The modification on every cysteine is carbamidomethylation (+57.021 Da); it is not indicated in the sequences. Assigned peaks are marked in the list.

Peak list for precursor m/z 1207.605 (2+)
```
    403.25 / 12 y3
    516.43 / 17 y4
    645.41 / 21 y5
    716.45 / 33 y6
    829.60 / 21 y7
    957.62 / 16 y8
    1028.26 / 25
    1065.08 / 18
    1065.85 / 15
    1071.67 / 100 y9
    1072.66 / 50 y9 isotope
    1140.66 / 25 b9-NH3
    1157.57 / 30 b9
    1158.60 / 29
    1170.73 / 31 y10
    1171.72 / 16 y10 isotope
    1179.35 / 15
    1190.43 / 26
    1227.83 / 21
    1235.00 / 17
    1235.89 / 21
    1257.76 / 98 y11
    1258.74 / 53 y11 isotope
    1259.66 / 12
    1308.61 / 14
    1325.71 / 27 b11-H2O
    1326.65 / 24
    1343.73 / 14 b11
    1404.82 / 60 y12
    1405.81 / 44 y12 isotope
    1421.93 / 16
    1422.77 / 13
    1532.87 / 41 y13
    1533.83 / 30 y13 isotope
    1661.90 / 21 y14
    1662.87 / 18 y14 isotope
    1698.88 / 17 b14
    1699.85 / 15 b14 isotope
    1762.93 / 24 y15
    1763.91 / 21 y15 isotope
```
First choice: VYNQFTEQFSVNQLAEIVER
How sure: 99%
Competing matches: none close
Modifications: none
Elemental formula: C108H164N28O35
Explained intensity: 76%
Bond coverage: 13 of 19
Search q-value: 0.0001
Protein's organism: Chlamydomonas reinhardtii
Precursor neutral mass: 2413.195 Da
Residues whose order the peaks leave open: V1-F5, V18-R20

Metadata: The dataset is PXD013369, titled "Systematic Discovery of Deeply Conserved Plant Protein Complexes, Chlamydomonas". Sampled organism(s): Chlamydomonas reinhardtii. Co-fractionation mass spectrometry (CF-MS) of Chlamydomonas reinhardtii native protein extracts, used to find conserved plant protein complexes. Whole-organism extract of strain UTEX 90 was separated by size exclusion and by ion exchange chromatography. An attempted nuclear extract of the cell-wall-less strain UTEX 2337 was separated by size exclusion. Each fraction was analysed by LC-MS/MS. Experimental condition: run type: fraction series; material: whole cells; fraction: 50. The protein sample was treated with trypsin for digestion. Dissociation method: CID. Expect fragment mass errors of up to 0.5 m/z.